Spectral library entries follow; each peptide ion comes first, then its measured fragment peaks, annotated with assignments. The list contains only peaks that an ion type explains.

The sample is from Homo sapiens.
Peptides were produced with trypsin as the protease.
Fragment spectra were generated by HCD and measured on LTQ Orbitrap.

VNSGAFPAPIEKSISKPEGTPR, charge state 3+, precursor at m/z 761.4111
120.08 23 imm F
141.10 8 internal-PA-CO
169.10 21 internal-PA
186.12 15 a(2)
197.09 10 b(2)-NH3
202.08 7 internal-NS
214.12 28 b(2)
216.10 13 internal-SGA
259.10 10 internal-NSG
283.14 10 b(3)-H2O
284.12 11 b(3)-NH3
301.15 25 b(3)
330.14 18 internal-NSGA
340.19 8 internal-PIE
412.18 7 b(5)-NH3
429.21 9 b(5)
430.24 9 y(4)
468.28 8 internal-PIEK
508.28 7 internal-PAPIE
656.34 28 y(6)
769.93 58 y(14)(2+)
784.44 7 y(7)
805.45 15 y(15)(2+)
853.98 100 y(16)(2+)
871.46 23 y(8)
927.51 30 y(17)(2+)
984.55 10 y(9)
991.54 7 y(19)(2+)
992.04 13 y(19)(2+) 13C
1035.05 20 y(20)(2+)
1071.59 24 y(10)
1199.67 11 y(11)
1328.70 9 y(12)
1538.85 13 y(14)
Confidence in the match: high